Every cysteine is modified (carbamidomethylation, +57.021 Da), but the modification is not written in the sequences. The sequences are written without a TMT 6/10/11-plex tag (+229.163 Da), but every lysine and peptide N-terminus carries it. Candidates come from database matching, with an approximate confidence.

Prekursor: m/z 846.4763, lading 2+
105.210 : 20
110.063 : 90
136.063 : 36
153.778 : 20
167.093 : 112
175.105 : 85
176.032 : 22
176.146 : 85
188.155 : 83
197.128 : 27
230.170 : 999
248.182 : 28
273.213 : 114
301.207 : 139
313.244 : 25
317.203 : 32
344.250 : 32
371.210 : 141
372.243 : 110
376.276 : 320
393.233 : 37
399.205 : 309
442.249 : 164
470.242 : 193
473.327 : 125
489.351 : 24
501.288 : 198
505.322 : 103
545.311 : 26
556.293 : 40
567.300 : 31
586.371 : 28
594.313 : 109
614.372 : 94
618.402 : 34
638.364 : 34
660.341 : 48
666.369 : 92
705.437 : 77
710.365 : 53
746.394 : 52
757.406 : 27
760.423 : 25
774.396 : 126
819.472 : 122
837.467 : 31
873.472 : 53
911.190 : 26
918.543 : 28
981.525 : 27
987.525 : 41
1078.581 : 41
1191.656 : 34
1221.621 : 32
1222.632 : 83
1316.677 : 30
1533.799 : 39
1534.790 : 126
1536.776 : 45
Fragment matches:
mz,ion
376.276,y1
505.322,y2
618.402,y3
705.437,y4
819.472,y5
918.543,y6
1078.581,y7
1191.656,y8
301.207,b1
372.243,b2
501.288,b3
614.372,b4
774.396,b5
873.472,b6
987.525,b7
1316.677,b10
273.213,a1
344.250,a2
837.467,parent-H2O++
230.170,intact tag
Ranked matches:
#1 AAELCVNSLEK 0.99
Mods: only the fixed ones | Chemical formula: C67[13C]8H128N16[15N]2O23S | Monoisotopic mass: 1690.9330 Da | Share of listed intensity explained: 51% | Backbone bonds with an ion: 10 of 10 | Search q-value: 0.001 | Protein match: Pro-cathepsin H (CTSH, P09668) | Residues: 22-32 | Taxon: Homo sapiens | Observed mass: 1690.938 Da | Specificity: one end was not made by the enzyme

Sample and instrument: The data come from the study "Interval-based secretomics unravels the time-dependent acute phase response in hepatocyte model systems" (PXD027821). Sample species: Homo sapiens. Experimental condition: material: secretome (cell culture supernatant). Proteolysis: trypsin. For these measurements the instrument was Q Exactive.